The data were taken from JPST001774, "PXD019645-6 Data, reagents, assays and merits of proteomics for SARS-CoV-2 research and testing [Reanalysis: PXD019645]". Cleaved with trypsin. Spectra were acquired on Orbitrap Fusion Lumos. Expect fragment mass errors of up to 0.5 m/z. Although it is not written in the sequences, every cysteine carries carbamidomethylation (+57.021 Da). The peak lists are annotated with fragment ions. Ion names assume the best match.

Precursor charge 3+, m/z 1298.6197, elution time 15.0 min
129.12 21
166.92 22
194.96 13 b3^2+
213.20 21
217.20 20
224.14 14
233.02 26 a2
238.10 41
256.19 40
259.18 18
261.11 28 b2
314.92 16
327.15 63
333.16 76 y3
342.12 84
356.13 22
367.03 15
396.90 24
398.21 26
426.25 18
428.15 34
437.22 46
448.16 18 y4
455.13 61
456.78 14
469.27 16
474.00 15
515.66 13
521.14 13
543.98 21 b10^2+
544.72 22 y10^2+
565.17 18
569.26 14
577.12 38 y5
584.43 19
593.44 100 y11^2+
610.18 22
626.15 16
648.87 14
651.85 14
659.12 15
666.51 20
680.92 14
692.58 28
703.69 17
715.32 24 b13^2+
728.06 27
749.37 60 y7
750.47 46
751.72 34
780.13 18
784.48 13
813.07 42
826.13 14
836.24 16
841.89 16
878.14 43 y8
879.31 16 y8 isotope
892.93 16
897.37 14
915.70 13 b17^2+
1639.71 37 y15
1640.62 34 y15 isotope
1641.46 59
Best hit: M(+15.99)IKLGLGIDEDEVAAEEPSAAVPDEIPPLEGDEDASR (0.90)
Mods: oxidation on M1
Calculated mass: 3892.8412 Da
Precursor error: -1.0 ppm
Explained intensity: 32%
Cleavages seen: 13 of 36
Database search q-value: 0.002
Measured neutral mass: 3892.837 Da
Stretches of unproven order: M1-I2, L4-E10, D11-V13, A14-E17, P18-V22, P23-I26, P28-L29, G31-D32, A35-R37